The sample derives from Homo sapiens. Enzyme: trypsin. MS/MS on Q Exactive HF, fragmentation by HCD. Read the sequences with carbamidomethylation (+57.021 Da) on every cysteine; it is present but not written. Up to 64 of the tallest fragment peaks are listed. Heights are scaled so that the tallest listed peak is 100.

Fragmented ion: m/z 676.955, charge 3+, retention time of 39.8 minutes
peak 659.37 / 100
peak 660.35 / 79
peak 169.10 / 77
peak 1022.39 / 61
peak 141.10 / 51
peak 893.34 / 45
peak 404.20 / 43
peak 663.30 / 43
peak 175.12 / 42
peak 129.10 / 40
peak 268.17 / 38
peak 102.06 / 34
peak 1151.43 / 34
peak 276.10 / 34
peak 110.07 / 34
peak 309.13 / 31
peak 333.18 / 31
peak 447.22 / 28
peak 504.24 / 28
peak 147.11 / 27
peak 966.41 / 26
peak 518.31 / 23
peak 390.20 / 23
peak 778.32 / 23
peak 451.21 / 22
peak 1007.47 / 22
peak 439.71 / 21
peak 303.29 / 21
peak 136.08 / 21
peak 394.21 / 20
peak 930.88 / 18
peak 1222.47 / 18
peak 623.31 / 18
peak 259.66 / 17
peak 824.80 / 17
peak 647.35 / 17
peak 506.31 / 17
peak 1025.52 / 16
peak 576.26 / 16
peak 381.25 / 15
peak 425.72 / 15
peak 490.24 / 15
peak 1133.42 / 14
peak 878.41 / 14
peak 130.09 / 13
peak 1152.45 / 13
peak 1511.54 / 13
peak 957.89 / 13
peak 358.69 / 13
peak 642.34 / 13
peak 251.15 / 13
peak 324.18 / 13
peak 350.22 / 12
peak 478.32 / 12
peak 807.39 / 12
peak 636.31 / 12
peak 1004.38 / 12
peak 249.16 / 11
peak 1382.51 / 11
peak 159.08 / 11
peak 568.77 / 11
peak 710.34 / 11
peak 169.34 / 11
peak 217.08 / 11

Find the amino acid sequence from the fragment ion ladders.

The precursor at m/z 676.955 with charge 3+ has a neutral mass of 2027.843 Da.

Start at 19.018 (water plus a proton) and follow the y series from the C-terminus:
y1 147.11: +128.09 = K
y? 333.18: +186.07 = a gap consistent with W, or A + D, or E + G
y? 447.22: +114.04 = N
y? 576.26: +129.04 = E
y? 663.30: +87.04 = S
y? 778.32: +115.02 = D
y? 893.34: +115.02 = D
y? 1022.39: +129.05 = E
y? 1151.43: +129.04 = E
y? 1222.47: +71.04 = A
y? 1382.51: +160.04 = C(+57.02)
y? 1511.54: +129.03 = E
Intact peptide (MH+) less the final y ion: 517.31 = a gap, left open

b-ion ladder, read starting at the N-terminus, from a single proton (1.007):
b2 169.10: +168.09 = a gap consistent with A + P
b3 268.17: +99.07 = V
b4 381.25: +113.08 = L/I
b5 518.31: +137.06 = H
b6 647.35: +129.04 = E
b7 807.39: +160.04 = C(+57.02)
b8 878.41: +71.02 = A
b9 1007.47: +129.06 = E

The steps fix {168.09}VLHECAEEDDSEN{186.07}K, where a mass stands for residues that they leave open. Leu and Ile weigh the same, so both are written L.

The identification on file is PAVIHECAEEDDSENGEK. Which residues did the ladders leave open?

PA accounts for the 168.09 gap (calc. 168.090).
GE accounts for the 186.07 gap (calc. 186.064).
The whole peptide comes to 2027.838 Da, against 2027.843 measured.

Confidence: confident, 99%
Peak assignments: 102.06 = imm(E), 110.07 = imm(H), 129.10 = y1-H2O, 130.09 = y1-NH3, 141.10 = a2, 147.11 = y1, 169.10 = b2, 217.08 = SE internal, 251.15 = IH internal, 259.66 = b5++, 268.17 = b3, 324.18 = b6++, 333.18 = y3, 350.22 = VIH internal, 381.25 = b4, 404.20 = b7++, 439.71 = b8++, 447.22 = y4, 504.24 = b9++, 518.31 = b5, 576.26 = y5, 647.35 = b6, 663.30 = y6, 778.32 = y7, 807.39 = b7, 824.80 = y14++, 878.41 = b8, 893.34 = y8, 930.88 = y16++, 957.89 = y17-NH3++, 966.41 = y17++, 1004.38 = y9-H2O, 1007.47 = b9, 1022.39 = y9, 1133.42 = y10-H2O, 1151.43 = y10, 1222.47 = y11, 1382.51 = y12, 1511.54 = y13